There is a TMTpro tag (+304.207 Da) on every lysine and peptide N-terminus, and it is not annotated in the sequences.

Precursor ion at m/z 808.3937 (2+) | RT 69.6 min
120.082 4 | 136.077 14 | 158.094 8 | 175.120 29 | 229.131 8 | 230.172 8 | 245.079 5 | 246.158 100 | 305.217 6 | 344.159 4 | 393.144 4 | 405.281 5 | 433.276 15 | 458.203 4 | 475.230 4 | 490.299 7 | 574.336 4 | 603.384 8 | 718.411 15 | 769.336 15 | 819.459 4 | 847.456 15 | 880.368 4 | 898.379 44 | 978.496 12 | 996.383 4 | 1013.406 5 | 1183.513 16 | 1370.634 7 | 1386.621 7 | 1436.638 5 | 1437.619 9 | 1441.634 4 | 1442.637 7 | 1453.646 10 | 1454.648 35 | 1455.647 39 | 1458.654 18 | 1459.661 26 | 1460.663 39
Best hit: QGLDEMYNDAR
Confidence: 99%
Chemical formula: C61[13C]7H107N17[15N]2O24S
Bonds covered: 9 of 10
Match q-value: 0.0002
Protein: RUN and FYVE domain-containing protein 2 (Rufy2, Q8R4C2)
Location: 292-302
Species: Mus musculus
Precursor neutral mass: 1614.773 Da
Stretches of unproven order: N8-D9
Identified fragments:
120.082 4 none | 136.077 14 immonium Y | 158.094 8 y1-NH3 | 175.120 29 y1 | 229.131 8 y2-NH3 | 230.172 8 none | 245.079 5 internal DE | 246.158 100 y2 | 305.217 6 tag ion | 344.159 4 y3-NH3 | 393.144 4 internal YND | 405.281 5 a1 | 433.276 15 b1 | 458.203 4 y4-NH3 | 475.230 4 y4 | 490.299 7 b2 | 574.336 4 none | 603.384 8 b3 | 718.411 15 b4 | 769.336 15 y6 | 819.459 4 a5 | 847.456 15 b5 | 880.368 4 y7-H2O | 898.379 44 y7 | 978.496 12 b6 | 996.383 4 y8-NH3 | 1013.406 5 y8 | 1183.513 16 y10 | 1370.634 7 b9 | 1386.621 7 none | 1436.638 5 none | 1437.619 9 none | 1441.634 4 none | 1442.637 7 none | 1453.646 10 none | 1454.648 35 none | 1455.647 39 none | 1458.654 18 none | 1459.661 26 none | 1460.663 39 none

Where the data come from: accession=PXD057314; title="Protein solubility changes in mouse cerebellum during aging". This sample is of Mus musculus origin. Recorded for this sample: run type: fraction series; material: cerebellum; fraction: 42. Enzyme: trypsin. MS2 spectra: HCD, acquired on Orbitrap Exploris 480.